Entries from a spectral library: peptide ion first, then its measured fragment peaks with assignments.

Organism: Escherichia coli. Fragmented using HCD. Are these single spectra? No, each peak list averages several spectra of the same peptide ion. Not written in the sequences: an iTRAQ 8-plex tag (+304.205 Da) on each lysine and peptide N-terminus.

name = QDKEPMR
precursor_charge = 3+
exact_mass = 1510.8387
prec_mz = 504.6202
Product m/z   rel. int.         Ion
    101.072          10       imm Q
    101.089           6
    102.056           9       imm E
    110.072          28
    136.063           8
    139.087          16
    141.094          15
    141.104          13
    143.101          22
    143.110           8
    145.101          26
    145.111          13
    147.109          25
    149.118          15
    153.110          20
    157.098          19
    158.082          11
    158.093          12       y1-17
    159.105          14
    160.089          14
    161.111          21
    162.096          11
    163.099          50
    163.112          30
    165.119          26
    166.103         100
    167.057          15
    175.120          87          y1
    201.107           8
    201.184          94
    203.185          28
    205.192          29
    219.195          65
    221.195          18
    223.202          20
    229.102           7
    289.134           9       y2-17
    299.063          11
    305.211          28   whole tag
    322.237           6
    323.221          32
    376.249          15
    386.187          18       y3-17
    403.215          54          y3
    418.998          10
    433.269          21          b1
    451.318          20
    477.301           6
    482.783          24        y5^2
    490.801          13        b3^2
    532.258           7          y4
    541.326          10
    548.297          27          b2
    555.324          25        b4^2
    595.814           9
    604.327          31
    647.336          12
    660.350           9     b6-18^2
    674.369           7
    676.376          18
    684.376          10
    685.376          11
    903.441           7
   1207.640          12
Chance of being right: 0.99

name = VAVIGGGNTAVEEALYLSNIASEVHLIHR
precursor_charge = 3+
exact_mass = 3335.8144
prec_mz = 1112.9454
Product m/z   rel. int.         Ion
    102.056          14       imm E
    110.073          53       imm H
    136.077          43       imm Y
    139.088          13
    141.094          11
    143.101          17
    145.101          19
    145.112          11
    147.110          14
    149.118          12
    171.114          10      int AV
    175.121          55          y1
    201.185          34
    205.192          14
    219.195          31
    223.203          11
    229.120          32      int VE
    249.162          11   int LY-28
    259.095          44      int EE
    277.158          14      int LY
    304.164          13
    305.212          29   whole tag
    312.182          38          y2
    323.225          14
    330.132          22     int EEA
    358.163          19     int VEE
    376.287          11          a1
    404.282          77          b1
    418.296          11
    425.265          29          y3
    434.255          15
    451.320          22
    476.322          12
    515.309          15
    528.315          86
    537.321          80
    538.352          25          y4
    563.834         100
    572.839          45
    574.389          82          b3
    622.374          46
    675.411          29          y5
    686.895          18
    687.481          60          b4
    744.498          19          b5
    751.416          24
    774.483          20          y6
    787.434          14
    858.531          11          b7
    972.590          20          b8
    990.563          32          y8
   1061.596          68          y9
   1073.637          19          b9
   1144.675          56         b10
   1174.686          20         y10
   1243.738          37         b11
   1288.725          24         y11
   1375.761          68         y12
   1488.836          43         y13
   1572.868          14         b14
   1651.914          42         y14
   1764.985          14         y15
   1766.005          16 y15 isotope
   1836.992          10
Chance of being right: 0.99